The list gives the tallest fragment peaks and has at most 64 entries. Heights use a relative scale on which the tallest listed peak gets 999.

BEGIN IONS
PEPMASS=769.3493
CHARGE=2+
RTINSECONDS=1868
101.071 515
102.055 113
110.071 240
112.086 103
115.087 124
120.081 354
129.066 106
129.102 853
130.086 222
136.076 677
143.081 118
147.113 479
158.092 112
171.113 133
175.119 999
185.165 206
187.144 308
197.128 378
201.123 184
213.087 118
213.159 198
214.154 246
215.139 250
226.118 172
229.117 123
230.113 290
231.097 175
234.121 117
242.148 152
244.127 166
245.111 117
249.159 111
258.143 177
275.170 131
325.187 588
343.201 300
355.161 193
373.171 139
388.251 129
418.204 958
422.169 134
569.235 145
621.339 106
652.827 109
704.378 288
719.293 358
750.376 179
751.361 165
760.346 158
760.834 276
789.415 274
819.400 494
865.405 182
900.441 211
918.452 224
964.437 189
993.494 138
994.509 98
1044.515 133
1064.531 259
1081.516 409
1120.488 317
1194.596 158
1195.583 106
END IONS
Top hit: RGETLFN[Deamidated]EGDAGDR - tentative, 50%
Neutral mass: 1536.684 Da
Peak identities: {"175.119": "y1", "418.204": "y4", "719.293": "y7", "704.378": "b6", "819.400": "b7", "1120.488": "b10", "158.092": "y1-NH3", "760.346": "precursor-H2O^2+", "760.834": "precursor-NH3^2+", "102.055": "E immonium", "112.086": "R-NH3 immonium", "120.081": "F immonium"}

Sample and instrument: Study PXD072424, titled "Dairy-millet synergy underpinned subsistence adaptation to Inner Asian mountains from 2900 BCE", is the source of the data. Experimental condition: organism: Homo sapiens; material: dental calculus; extract: EDTA demineralization, FASP tryptic digest. Protein cleavage by trypsin. Spectra from Q Exactive HF.